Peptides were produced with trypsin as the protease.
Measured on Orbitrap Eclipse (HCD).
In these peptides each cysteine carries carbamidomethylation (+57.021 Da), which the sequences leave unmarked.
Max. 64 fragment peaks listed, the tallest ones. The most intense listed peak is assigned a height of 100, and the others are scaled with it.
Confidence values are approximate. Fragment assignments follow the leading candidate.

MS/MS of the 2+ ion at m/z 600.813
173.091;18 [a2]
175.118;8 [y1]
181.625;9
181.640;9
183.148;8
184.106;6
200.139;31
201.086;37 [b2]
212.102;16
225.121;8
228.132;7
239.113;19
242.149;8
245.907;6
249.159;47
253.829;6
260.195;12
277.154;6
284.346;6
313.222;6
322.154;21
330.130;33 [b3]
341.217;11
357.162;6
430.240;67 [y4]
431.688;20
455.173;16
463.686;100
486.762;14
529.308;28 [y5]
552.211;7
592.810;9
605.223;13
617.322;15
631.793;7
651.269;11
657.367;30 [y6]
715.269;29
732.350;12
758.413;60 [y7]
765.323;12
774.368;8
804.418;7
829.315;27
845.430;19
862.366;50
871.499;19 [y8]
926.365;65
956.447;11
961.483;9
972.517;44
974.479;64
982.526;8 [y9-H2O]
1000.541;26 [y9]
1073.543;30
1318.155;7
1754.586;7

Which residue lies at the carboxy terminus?
It is arginine (R).

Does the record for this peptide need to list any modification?
No, none to report.

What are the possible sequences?
AEELTQVPSAR
ID confidence: 99%

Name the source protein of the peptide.
Ubiquitin carboxyl-terminal hydrolase 6 (UBP6, P43593), residues 34 to 44.

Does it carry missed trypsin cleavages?
No missed cleavages.

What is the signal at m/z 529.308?
The ion observed at m/z 529.308 is y5. It represents the last 5 residues (VPSAR), charge 1+.

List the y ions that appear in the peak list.
y1, y4, y5, y6, y7, y8 and y9.